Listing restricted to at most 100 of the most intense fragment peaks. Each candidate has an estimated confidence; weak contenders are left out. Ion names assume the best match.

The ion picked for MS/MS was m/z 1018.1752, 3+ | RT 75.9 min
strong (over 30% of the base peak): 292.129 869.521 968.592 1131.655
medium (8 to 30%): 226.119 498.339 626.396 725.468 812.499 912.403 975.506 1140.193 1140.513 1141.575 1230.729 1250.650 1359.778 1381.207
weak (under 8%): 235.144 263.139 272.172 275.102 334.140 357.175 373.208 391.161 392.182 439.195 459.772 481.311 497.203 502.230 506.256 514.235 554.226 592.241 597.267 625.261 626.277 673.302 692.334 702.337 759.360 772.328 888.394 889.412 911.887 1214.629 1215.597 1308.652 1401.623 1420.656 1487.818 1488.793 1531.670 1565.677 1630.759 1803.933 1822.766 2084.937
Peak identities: y4 498.339, y5 626.396, y6 725.468, y7 812.499, y8 869.521, y9 968.592, y10 1131.655, y11 1230.729, y12 1359.778, y13 1487.818, y16 1803.933, y21++ 1214.629, y24++ 1381.207, b2 292.129, b3 439.195, b4 554.226, b5 625.261, b6 772.328, b13 1565.677, b15 1822.766, b15++ 911.887, b17 2084.937, y4-NH3 481.311, b2-NH3 275.102, a5 597.267, internal-QP 226.119, internal-VY-CO 235.144, internal-VY 263.139, internal-FDA 334.140, internal-QEV 357.175, internal-QFD 391.161, internal-EVY 392.182, internal-DAFY 497.203
Candidates, best first:
#1 YQFDAFYGEKSTQQEVYVGSVQPILR (0.99)
PTMs: none | Elemental formula: C140H206N34O43 | Calculated mass: 3051.4978 Da | Backbone bonds with an ion: 16 of 25 | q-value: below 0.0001

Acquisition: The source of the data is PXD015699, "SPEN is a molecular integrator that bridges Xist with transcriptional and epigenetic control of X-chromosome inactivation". Organism: Mus musculus. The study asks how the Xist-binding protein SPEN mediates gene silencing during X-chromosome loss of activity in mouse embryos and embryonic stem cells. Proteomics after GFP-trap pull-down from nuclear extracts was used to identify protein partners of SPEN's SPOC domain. Conditions of this sample: material: nuclear extract; extract: GFP-trap immunoprecipitate. The digestion used trypsin. The instrument in this experiment was Q Exactive HF-X; ions were fragmented by HCD.